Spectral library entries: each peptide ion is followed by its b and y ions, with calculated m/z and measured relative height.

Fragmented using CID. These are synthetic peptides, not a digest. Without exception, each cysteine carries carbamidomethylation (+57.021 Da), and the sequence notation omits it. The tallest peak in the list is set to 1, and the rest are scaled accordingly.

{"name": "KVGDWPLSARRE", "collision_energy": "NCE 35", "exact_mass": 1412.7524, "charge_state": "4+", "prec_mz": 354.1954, "data": [[114.589,0.01,"b2++"],[143.100,0.01,"b3++"],[148.060,0.01,"y1"],[154.092,0.01,"y3+++"],[200.613,0.01,"b4++"],[228.171,0.02,"b2"],[230.635,0.01,"y3++"],[244.477,0.01,"y6+++"],[266.154,0.01,"y4++"],[276.828,0.44,"y7+++"],[285.192,0.05,"b3"],[293.653,0.25,"b5++"],[304.162,0.01,"y2"],[309.670,0.05,"y5++"],[338.854,0.02,"y8+++"],[342.179,0.04,"b6++"],[366.212,0.21,"y6++"],[377.196,0.01,"y9+++"],[396.204,0.01,"y10+++"],[398.721,0.01,"b7++"],[400.219,0.04,"b4"],[414.738,1.00,"y7++"],[422.907,0.03,"b11+++"],[429.226,0.04,"y11+++"],[442.237,0.01,"b8++"],[460.263,0.01,"y3"],[507.778,0.01,"y8++"],[531.300,0.01,"y4"],[565.291,0.01,"y9++"],[586.298,0.08,"b5"],[618.332,0.01,"y5"],[643.336,0.01,"y11++"],[683.351,0.01,"b6"],[731.416,0.01,"y6"],[796.435,0.01,"b7"]]}

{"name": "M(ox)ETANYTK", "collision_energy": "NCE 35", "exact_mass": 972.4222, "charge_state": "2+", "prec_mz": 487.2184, "data": [[147.113,0.08,"y1"],[248.160,0.19,"y2"],[263.137,0.03,"y4++"],[277.085,0.38,"b2"],[349.179,0.02,"y6++"],[378.133,0.20,"b3"],[411.224,0.21,"y3"],[449.170,0.12,"b4"],[525.267,0.13,"y4"],[563.213,0.06,"b5"],[596.304,0.45,"y5"],[697.352,1.00,"y6"],[726.276,0.08,"b6"],[826.394,0.17,"y7"],[827.324,0.12,"b7"]]}

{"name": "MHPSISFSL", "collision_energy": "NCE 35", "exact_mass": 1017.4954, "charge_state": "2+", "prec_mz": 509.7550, "data": [[219.134,0.61,"y2"],[227.099,0.01,"b4++"],[269.107,0.22,"b2"],[327.157,0.01,"b6++"],[366.159,0.14,"b3"],[366.202,0.14,"y3"],[400.692,0.08,"b7++"],[444.208,1.00,"b8++"],[444.235,1.00,"y8++"],[453.191,0.29,"b4"],[453.234,0.29,"y4"],[566.276,0.28,"b5"],[566.318,0.28,"y5"],[653.308,0.23,"b6"],[653.350,0.23,"y6"],[750.403,0.19,"y7"],[800.376,0.87,"b7"],[887.408,0.68,"b8"],[887.462,0.68,"y8"]]}

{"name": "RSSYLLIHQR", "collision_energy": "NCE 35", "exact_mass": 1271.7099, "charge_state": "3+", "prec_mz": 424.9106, "data": [[152.092,0.01,"y2++"],[166.090,0.01,"b3++"],[175.119,0.08,"y1"],[220.622,0.31,"y3++"],[244.140,0.02,"b2"],[277.164,0.24,"y4++"],[303.178,0.25,"y2"],[304.164,0.06,"b5++"],[331.172,0.02,"b3"],[333.706,0.11,"y5++"],[360.706,0.10,"b6++"],[390.248,0.04,"y6++"],[417.248,0.03,"b7++"],[440.236,1.00,"y3"],[485.777,0.11,"b8++"],[494.236,0.26,"b4"],[515.296,0.03,"y8++"],[549.806,0.03,"b9++"],[553.320,0.53,"y4"],[558.812,0.04,"y9++"],[607.320,0.62,"b5"],[666.405,0.16,"y5"],[720.404,0.59,"b6"],[779.489,0.01,"y6"],[833.488,0.15,"b7"],[970.547,0.01,"b8"],[1029.584,0.01,"y8"],[1116.616,0.01,"y9"]]}

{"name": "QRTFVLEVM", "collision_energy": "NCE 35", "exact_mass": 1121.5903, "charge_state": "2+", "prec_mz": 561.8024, "data": [[249.127,0.19,"y2"],[267.145,0.01,"b4++"],[285.167,0.02,"b2"],[378.169,0.09,"y3"],[386.215,0.01,"b3"],[437.743,0.28,"b7++"],[487.277,1.00,"b8++"],[491.253,0.09,"y4"],[497.773,0.01,"y8++"],[533.283,0.07,"b4"],[590.322,0.02,"y5"],[632.352,0.13,"b5"],[737.390,0.01,"y6"],[745.436,0.19,"b6"],[838.438,0.02,"y7"],[874.478,0.41,"b7"],[973.547,0.16,"b8"],[994.539,0.01,"y8"]]}